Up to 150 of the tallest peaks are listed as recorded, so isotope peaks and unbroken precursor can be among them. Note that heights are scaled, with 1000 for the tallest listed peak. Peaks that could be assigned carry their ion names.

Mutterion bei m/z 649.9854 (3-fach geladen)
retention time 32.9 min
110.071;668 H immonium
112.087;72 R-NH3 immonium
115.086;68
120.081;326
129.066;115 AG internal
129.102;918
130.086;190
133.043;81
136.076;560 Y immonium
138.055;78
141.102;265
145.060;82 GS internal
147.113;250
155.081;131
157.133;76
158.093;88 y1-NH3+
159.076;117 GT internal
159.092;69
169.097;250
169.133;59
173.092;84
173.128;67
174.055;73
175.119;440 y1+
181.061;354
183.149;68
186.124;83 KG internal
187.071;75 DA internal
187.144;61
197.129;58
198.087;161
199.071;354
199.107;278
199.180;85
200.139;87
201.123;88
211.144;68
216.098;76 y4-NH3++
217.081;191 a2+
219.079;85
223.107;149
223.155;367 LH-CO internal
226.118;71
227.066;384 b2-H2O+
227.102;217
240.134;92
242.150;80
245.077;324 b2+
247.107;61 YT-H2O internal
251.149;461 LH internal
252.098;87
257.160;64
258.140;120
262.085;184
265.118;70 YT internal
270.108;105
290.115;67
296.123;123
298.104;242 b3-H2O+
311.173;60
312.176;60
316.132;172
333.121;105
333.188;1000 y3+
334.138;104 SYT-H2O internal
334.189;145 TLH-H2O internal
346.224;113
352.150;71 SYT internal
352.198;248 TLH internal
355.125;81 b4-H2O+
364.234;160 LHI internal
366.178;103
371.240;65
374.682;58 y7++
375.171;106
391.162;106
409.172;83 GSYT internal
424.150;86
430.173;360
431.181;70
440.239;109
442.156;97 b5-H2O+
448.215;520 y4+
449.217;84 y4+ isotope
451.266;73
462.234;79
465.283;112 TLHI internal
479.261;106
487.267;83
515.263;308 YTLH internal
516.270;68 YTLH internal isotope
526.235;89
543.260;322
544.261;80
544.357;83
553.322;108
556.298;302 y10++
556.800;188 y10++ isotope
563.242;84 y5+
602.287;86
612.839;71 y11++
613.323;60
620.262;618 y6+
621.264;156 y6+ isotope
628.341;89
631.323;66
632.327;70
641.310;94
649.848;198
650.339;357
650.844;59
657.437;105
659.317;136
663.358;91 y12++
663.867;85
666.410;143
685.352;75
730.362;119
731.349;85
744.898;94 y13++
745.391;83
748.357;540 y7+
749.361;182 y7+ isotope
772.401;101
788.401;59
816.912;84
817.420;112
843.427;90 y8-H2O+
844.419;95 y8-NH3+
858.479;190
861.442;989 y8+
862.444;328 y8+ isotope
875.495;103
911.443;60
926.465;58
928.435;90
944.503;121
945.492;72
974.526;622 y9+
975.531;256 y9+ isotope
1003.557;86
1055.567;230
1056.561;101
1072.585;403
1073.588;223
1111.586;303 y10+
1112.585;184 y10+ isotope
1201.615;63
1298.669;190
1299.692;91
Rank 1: EDAGSYTLHIIKGDDGTR
Chance of being right: 0.99
Other candidates: -
Molecular formula: C82H130N24O31 | Calculated mass: 1946.9334 Da | Precursor error: +0.5 ppm | Cleavages seen: 13 of 17 | Precursor neutral mass: 1946.934 Da | Residues whose order the peaks leave open: E1-D2, A3-S5, G16-T17

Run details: Conditions of this sample: run type: standard. Fragmentation mode: HCD. Origin: chemical peptide synthesis.